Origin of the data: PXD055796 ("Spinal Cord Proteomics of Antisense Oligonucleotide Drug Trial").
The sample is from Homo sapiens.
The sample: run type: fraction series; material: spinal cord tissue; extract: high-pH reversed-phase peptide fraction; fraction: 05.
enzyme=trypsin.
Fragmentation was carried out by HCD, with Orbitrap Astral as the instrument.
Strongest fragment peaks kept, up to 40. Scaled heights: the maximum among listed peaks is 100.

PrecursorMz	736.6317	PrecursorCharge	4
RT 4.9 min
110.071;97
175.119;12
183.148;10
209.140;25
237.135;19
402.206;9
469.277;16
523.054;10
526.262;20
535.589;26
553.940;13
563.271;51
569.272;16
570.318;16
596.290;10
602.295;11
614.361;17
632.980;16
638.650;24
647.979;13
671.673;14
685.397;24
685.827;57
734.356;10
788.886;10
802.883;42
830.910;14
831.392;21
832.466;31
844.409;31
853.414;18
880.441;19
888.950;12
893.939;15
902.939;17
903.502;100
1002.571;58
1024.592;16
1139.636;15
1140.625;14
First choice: (+304.21)-C(+57.02)TYRPAMEGPHTVHVAFAGAPITR (prob. 0.90)
Chemical formula: C124[13C]7H204N36[15N]2O35S2 | Calculated monoisotopic mass: 2942.4968 Da | Error: +0.3 ppm | Bond coverage: 11 of 23 | Residues whose order the peaks leave open: C1-G9, G19-T23
Peak labels: 110.07: imm(H); 175.12: y1; 209.14: internal VH-28; 237.14: internal VH; 469.28: y4-17; 535.59: b11^3; 569.27: b12^3; 570.32: y11^2; 602.30: b13^3; 614.36: y6; 647.98: b14^3; 685.40: y7; 685.83: b9^2; 734.36: b10^2; 802.88: b11^2; 832.47: y8; 844.41: b12-18^2; 853.41: b12^2; 893.94: b13-18^2; 902.94: b13^2; 903.50: y9; 1002.57: y10; 1139.64: y11